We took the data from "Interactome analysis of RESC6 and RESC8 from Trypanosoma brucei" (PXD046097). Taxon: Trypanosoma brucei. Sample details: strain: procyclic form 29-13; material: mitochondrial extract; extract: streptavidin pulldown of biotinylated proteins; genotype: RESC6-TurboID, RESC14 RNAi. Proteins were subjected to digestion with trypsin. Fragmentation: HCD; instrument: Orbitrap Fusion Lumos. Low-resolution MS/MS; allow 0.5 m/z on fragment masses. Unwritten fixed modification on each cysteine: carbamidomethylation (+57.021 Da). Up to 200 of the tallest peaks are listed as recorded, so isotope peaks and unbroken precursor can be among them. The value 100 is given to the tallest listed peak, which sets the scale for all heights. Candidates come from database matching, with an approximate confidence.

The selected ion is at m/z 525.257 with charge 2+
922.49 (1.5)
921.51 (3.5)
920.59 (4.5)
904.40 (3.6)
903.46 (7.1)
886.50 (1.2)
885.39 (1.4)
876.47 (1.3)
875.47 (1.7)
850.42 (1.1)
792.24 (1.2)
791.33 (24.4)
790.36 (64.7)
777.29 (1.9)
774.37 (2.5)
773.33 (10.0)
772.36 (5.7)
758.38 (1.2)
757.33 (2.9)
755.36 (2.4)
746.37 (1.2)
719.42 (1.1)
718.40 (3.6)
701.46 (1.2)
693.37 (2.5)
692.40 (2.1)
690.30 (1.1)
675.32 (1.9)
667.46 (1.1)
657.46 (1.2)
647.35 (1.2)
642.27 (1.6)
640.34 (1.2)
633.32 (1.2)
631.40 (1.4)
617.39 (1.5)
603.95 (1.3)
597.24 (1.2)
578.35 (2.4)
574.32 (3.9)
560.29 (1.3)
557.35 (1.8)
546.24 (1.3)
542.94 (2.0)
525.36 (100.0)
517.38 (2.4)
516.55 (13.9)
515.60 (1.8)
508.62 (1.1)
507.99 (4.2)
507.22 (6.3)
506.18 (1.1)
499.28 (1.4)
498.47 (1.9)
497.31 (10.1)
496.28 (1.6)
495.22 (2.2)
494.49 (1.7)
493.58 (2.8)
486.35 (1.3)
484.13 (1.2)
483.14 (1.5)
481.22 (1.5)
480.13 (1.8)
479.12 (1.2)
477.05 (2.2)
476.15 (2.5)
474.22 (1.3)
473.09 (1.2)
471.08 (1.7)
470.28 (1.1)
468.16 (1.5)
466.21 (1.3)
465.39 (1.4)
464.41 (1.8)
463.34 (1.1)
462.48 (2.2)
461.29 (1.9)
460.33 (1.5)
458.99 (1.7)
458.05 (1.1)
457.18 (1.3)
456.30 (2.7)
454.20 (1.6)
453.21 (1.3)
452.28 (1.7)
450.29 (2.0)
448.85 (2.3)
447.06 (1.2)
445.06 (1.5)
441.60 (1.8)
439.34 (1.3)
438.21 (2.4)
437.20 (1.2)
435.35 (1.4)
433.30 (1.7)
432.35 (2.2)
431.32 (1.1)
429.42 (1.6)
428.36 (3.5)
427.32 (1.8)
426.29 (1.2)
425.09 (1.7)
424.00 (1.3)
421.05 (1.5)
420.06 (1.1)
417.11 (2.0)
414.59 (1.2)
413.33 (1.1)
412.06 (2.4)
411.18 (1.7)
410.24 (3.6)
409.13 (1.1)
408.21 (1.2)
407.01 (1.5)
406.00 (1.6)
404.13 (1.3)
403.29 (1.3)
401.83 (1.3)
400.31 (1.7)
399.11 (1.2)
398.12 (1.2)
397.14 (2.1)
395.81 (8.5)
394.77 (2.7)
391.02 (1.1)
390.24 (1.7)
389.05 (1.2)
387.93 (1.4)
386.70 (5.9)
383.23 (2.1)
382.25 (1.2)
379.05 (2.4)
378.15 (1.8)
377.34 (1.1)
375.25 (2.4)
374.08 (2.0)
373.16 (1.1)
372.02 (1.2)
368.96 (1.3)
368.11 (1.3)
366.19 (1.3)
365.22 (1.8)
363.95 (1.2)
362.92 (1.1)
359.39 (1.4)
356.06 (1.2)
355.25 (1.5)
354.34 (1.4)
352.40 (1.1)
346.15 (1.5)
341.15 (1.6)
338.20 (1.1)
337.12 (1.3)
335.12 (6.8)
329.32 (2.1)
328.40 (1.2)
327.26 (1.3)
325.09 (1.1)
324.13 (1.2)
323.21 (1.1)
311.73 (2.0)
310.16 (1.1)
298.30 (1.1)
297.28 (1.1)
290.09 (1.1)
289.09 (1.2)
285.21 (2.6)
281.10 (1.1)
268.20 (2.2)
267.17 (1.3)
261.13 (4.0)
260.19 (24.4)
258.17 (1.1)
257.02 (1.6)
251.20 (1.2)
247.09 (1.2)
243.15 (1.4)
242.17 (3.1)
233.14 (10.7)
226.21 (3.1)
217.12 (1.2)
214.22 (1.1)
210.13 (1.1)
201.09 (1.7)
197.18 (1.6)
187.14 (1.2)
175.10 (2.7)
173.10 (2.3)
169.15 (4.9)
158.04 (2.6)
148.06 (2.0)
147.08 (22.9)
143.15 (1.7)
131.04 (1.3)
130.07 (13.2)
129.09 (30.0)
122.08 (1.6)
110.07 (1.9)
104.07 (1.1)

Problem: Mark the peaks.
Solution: y1-H2O (129.09), y1 (147.08), y2 (260.19), b2-H2O (267.17), b2-NH3 (268.20), b2 (285.21), y3 (375.25), b6-H2O^2 (386.70), b6^2 (395.81), b3-H2O (427.32), precursor-H2O^2 (516.55), b4 (574.32), b5 (675.32), b6-H2O (772.36), b6-NH3 (773.33), b6-NH3 M+1 (774.37), b6 (790.36), b6 M+1 (791.33), b7-H2O (885.39), b7 (903.46)

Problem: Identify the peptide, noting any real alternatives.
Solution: QRCETDLK (prob. 0.99)

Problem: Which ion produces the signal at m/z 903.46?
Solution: m/z 903.46, ion b7, the first 7 residues (QRCETDL), charge 1+.

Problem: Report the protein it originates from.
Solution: 73 kDa paraflagellar rod protein (PFRC, Q26789), residues 274 to 281.

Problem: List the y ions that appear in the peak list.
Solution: y1, y2 and y3.